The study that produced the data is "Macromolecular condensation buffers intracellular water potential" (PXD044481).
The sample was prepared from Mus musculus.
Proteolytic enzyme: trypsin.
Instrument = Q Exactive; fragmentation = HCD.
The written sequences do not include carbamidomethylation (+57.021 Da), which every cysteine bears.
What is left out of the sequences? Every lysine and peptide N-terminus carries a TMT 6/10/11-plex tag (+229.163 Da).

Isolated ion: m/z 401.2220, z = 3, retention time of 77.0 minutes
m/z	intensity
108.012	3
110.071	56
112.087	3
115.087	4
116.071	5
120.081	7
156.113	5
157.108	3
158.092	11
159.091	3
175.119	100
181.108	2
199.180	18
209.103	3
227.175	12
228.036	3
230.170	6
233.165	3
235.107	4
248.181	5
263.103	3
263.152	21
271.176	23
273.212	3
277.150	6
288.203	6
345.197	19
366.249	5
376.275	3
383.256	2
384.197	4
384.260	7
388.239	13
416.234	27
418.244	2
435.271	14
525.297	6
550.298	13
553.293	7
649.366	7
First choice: DAHVDFLR [near certain]
Mass error: -1.0 ppm | Bonds covered: 7 of 7 | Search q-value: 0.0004 | Protein: Integrator complex subunit 13 (IntS13, Q8QZV7) | Residues: 288-295
Explained peaks:
Imm-H	110.071
Imm-R-NH3	112.087
Imm-F	120.081
y1-H2O	157.108
y1-NH3	158.092
y1	175.119
internal AH-CO	181.108
internal AH	209.103
cleaved tag	230.170
internal DF-CO	235.107
internal DF	263.103
y2-NH3	271.176
b3²⁺	277.150
y2	288.203
b1	345.197
b5²⁺	384.197
a2	388.239
b2	416.234
y3-NH3	418.244
y3	435.271
a3	525.297
y4	550.298
b3	553.293
y5	649.366